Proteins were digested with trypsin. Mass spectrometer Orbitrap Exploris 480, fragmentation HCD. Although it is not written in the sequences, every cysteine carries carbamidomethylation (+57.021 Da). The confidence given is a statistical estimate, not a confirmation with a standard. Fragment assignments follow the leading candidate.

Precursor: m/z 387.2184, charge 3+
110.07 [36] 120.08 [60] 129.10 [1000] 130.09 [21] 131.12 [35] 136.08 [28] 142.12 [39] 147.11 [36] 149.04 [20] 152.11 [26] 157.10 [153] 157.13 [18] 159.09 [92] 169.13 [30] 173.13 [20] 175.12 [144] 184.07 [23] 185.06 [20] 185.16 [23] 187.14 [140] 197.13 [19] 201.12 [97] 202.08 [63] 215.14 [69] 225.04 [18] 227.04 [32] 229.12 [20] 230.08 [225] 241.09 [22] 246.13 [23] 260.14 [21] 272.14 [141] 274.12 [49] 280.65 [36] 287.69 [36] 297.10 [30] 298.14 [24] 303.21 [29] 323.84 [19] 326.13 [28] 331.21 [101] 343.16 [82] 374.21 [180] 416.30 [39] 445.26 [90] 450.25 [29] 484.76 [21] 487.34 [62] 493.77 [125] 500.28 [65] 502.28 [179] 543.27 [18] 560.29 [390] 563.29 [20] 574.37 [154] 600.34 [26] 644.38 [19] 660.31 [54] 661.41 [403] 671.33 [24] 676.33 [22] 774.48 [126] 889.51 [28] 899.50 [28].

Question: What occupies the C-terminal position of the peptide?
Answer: Arginine (R)

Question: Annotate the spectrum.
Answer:
  175.12 y1
  303.21 y2
  416.30 y3
  487.34 y4
  574.37 y5
  287.69 y5(2+)
  331.21 y6(2+)
  774.48 y7
  889.51 y8
  445.26 y8(2+)
  502.28 y9(2+)
  157.10 b2
  644.38 y6-NH3
  493.77 y9-NH3(2+)
  129.10 a2
  173.13 internal-LS-CO
  201.12 internal-LS
  202.08 internal-ND-CO
  229.12 internal-DL
  230.08 internal-ND
  343.16 internal-NDL

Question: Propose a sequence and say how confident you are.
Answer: GVNDLSSALKR (high, 99%)

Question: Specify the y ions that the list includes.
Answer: y1, y2, y3, y4, y5, y6, y7, y8 and y9.

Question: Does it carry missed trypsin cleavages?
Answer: 1 missed, following K10.

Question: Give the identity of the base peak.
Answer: m/z: 129.10 | Ion: a2 | Description: the first 2 residues (GV), charge 1+, minus CO

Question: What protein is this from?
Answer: ATPase dynein-related AAA domain-containing protein (BT_3908, Q8A0W3, Bacteroides thetaiotaomicron), residues 204 to 214; it is shared, with other genes numbering 3.